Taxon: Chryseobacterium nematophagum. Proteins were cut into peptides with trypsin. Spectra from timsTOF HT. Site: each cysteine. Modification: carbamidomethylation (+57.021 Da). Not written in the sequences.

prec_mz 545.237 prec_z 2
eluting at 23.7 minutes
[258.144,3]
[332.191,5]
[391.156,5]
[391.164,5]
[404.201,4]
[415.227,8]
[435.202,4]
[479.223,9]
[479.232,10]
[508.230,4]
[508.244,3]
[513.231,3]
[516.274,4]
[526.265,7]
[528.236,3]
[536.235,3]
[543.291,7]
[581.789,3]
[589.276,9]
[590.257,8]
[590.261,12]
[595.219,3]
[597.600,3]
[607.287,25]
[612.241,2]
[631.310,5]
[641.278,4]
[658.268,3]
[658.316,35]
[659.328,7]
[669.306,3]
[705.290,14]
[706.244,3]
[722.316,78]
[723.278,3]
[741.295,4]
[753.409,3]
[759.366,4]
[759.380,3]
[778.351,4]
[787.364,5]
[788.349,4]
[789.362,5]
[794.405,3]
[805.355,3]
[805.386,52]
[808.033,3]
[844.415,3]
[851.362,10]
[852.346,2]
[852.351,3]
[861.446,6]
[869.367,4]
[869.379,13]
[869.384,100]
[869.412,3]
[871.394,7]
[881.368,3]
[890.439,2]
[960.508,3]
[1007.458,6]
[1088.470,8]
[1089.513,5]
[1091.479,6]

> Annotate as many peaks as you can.
y2-NH3 258.144
y3 332.191
int FDQ 391.164
y7++ 435.202
y4 479.232
parent-H2O++ 536.235
y5-CH4SO 543.291
y5-NH3 590.261
y5 607.287
y6-CH4SO 658.316
y6-NH3 705.290
y6 722.316
y7-CH4SO 805.386
y7-H2O 851.362
y7-NH3 852.351
y7 869.384

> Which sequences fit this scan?
GYFDQM[+15.9949]GQK
Confidence in the match: 0.99

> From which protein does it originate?
DUF4292 domain-containing protein (D1631_06485, A0A3M7TG37), residues 105 to 113 (shared; other genes: 1).

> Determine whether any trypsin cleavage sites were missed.
None.

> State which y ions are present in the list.
y3, y4, y5, y6 and y7.

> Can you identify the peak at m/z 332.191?
The ion at m/z 332.191 is y3, corresponding to the last 3 residues (GQK), charge 1+.